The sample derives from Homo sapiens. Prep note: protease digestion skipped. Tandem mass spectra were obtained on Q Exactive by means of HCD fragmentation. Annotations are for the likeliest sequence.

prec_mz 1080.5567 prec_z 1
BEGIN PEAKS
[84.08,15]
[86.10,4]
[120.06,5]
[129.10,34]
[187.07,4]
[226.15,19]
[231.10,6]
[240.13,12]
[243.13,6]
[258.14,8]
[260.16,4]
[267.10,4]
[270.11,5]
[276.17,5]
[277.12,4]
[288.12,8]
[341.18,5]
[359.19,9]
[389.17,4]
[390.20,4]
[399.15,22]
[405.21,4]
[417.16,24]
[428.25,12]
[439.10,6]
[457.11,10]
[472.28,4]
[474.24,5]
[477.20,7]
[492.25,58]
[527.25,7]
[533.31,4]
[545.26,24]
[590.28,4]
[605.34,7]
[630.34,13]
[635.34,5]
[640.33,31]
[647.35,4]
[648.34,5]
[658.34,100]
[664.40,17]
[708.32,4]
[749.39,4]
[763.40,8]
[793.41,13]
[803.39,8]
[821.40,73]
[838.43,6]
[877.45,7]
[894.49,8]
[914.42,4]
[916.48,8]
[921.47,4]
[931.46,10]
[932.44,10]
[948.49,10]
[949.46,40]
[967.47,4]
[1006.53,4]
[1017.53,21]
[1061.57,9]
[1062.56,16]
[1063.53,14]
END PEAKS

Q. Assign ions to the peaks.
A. 260.16 y2 | 664.40 y5 | 894.49 y7 | 187.07 b2 | 288.12 b3 | 417.16 b4 | 545.26 b5 | 658.34 b6 | 821.40 b7 | 949.46 b8 | 399.15 b4-H2O | 527.25 b5-H2O | 640.33 b6-H2O | 803.39 b7-H2O | 931.46 b8-H2O | 932.44 b8-NH3 | 389.17 a4 | 630.34 a6 | 793.41 a7 | 921.47 a8 | 1063.53 prec-NH3 | 231.10 int(ET) | 240.13 int(EK-H2O) | 258.14 int(EK) | 341.18 int(TEK-H2O) | 359.19 int(TEK) | 472.28 int(TEKL) | 533.31 int(KLYQ) | 84.08 imm K-NH3 | 86.10 imm L/I

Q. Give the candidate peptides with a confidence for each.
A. GETEKLYQL
Confidence: 99%

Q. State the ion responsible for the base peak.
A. m/z 658.34 represents b6, namely the first 6 residues (GETEKL), charge 1+.

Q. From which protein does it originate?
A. Regulator of microtubule dynamics protein 1 (RMDN1, Q96DB5), residues 97 to 105.